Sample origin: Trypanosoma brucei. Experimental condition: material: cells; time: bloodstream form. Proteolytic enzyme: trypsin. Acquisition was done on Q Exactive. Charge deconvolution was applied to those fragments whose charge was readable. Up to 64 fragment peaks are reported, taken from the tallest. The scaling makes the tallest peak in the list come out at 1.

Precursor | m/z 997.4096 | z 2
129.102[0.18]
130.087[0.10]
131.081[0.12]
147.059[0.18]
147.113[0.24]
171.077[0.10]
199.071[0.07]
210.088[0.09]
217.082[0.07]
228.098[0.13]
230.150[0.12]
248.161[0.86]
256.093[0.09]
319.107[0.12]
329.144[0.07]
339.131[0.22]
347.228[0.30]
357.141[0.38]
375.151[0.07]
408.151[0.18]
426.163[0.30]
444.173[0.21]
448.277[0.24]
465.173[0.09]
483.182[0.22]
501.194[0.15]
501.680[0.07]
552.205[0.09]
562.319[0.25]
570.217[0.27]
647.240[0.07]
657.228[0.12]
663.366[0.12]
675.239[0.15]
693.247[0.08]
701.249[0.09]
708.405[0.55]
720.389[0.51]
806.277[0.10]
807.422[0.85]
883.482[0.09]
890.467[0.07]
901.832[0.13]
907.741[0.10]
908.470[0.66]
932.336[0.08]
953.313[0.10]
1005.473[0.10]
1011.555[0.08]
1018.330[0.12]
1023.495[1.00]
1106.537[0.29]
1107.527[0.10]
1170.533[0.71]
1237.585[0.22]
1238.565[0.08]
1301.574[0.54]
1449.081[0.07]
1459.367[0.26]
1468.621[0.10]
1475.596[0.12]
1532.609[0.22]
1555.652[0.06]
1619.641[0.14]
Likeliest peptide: ESGTSGC(pam)MM(ox)DTSGTNTVTK
Assignment confidence: 75%
Observed mass: 1992.805 Da
What each peak is:
129.102[0.18] = y1-H2O
130.087[0.10] = y1-NH3
131.081[0.12] = ?
147.059[0.18] = ?
147.113[0.24] = y1
171.077[0.10] = ?
199.071[0.07] = b2-H2O
210.088[0.09] = ?
217.082[0.07] = b2
228.098[0.13] = ?
230.150[0.12] = y2-H2O
248.161[0.86] = y2
256.093[0.09] = b3-H2O
319.107[0.12] = internal SGC(pam)
329.144[0.07] = ?
339.131[0.22] = ?
347.228[0.30] = y3
357.141[0.38] = b4-H2O
375.151[0.07] = b4
408.151[0.18] = ?
426.163[0.30] = ?
444.173[0.21] = b5-H2O
448.277[0.24] = y4
465.173[0.09] = ?
483.182[0.22] = ?
501.194[0.15] = b6-H2O
501.680[0.07] = ?
552.205[0.09] = ?
562.319[0.25] = y5
570.217[0.27] = ?
647.240[0.07] = ?
657.228[0.12] = ?
663.366[0.12] = y6
675.239[0.15] = b7-H2O
693.247[0.08] = b7
701.249[0.09] = ?
708.405[0.55] = ?
720.389[0.51] = y7
806.277[0.10] = b8-H2O
807.422[0.85] = y8
883.482[0.09] = ?
890.467[0.07] = y9-H2O
901.832[0.13] = ?
907.741[0.10] = ?
908.470[0.66] = y9
932.336[0.08] = ?
953.313[0.10] = b9-H2O
1005.473[0.10] = ?
1011.555[0.08] = ?
1018.330[0.12] = ?
1023.495[1.00] = y10
1106.537[0.29] = y11-CH4SO
1107.527[0.10] = ?
1170.533[0.71] = y11
1237.585[0.22] = ?
1238.565[0.08] = ?
1301.574[0.54] = y12
1449.081[0.07] = ?
1459.367[0.26] = ?
1468.621[0.10] = ?
1475.596[0.12] = ?
1532.609[0.22] = ?
1555.652[0.06] = ?
1619.641[0.14] = ?